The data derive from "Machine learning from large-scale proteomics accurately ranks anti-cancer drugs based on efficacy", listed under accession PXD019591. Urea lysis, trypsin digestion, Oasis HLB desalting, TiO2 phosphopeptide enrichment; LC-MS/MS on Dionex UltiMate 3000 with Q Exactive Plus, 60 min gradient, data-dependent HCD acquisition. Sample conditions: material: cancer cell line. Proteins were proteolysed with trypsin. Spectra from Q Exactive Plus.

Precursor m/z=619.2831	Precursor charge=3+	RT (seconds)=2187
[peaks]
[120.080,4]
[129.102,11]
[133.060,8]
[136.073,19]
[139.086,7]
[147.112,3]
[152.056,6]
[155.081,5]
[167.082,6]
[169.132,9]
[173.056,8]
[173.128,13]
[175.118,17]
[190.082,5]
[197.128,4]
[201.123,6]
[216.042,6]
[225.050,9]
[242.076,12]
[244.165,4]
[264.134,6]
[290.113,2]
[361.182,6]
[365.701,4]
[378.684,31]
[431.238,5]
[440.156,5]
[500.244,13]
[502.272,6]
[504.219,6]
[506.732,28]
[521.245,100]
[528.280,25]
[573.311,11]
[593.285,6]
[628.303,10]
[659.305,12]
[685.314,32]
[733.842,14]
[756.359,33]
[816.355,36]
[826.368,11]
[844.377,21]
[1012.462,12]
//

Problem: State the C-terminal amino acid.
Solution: Arginine, i.e. R.

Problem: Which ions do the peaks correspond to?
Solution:
| m/z | ion |
|---|---|
| 175.118 | y1 +R |
| 431.238 | y3 +QQ |
| 502.272 | y4 +A |
| 573.311 | y5 +A |
| 1012.462 | y8 +PVY[Phospho] |
| 506.732 | y8^2 |
| 500.244 | b4 |
| 628.303 | b5 +Q |
| 844.377 | b7 +ES |
| 826.368 | b7-H2O |
| 440.156 | internal PVY[Phospho] |
| 136.073 | imm(Y) |
| 216.042 | imm(Y(ph)) |

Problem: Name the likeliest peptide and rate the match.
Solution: RLDDQESPVY[Phospho]AAQQR
Match probability: 99%
Alternative assignments: n/a

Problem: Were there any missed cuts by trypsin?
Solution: The peptide has 1, after R1.

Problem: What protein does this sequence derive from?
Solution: Paired amphipathic helix protein Sin3a (SIN3A, Q96ST3), residues 4 to 18.

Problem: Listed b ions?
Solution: b4, b5 and b7.

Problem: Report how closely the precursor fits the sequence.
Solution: The expected m/z is 619.2827, making the error +0.7 ppm.